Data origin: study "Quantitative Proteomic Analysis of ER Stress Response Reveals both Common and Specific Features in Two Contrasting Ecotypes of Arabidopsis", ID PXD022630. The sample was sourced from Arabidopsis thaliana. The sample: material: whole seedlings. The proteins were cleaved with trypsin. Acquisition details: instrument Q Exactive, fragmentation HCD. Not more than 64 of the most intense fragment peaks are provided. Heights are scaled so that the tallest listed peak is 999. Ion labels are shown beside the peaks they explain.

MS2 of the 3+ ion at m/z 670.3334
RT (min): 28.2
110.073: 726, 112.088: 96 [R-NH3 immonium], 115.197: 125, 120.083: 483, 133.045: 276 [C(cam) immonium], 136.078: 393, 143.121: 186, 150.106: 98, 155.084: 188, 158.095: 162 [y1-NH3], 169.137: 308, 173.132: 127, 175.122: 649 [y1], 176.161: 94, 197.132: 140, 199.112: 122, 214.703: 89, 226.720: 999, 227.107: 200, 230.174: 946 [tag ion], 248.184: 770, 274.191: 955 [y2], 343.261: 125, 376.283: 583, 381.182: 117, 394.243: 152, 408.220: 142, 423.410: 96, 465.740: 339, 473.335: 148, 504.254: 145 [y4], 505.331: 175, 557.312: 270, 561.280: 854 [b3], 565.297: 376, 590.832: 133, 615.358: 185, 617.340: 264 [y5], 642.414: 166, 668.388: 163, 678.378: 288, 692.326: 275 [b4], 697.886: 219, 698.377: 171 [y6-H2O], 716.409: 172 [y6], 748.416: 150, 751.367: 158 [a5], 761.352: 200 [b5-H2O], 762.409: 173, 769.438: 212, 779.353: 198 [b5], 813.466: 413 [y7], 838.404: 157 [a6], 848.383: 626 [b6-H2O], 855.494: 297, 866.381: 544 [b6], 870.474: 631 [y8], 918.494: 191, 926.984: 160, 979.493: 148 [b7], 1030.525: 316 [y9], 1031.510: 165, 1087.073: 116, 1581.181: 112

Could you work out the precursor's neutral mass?
Neutral mass = 3 × (m/z − 1.00728) = 2007.978 Da.

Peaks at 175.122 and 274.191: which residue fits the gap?
A difference of 99.069 is observed; it matches valine (V), residue mass 99.068.

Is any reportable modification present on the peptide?
Yes: a TMT 6/10/11-plex tag on the N-terminus and carbamidomethylation on C8.

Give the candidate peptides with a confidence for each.
(tmt)-TDDMSSLC(cam)GPVIDDVR
Est. probability: 99%
Other candidates: none found

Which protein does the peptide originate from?
(thale cress) hypothetical protein (AT9943_LOCUS2508, A0A7G2DWJ3), residues 426 to 441 (not unique: other genes encoding it, 3).

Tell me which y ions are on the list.
y1, y2, y4, y5, y6, y7, y8 and y9.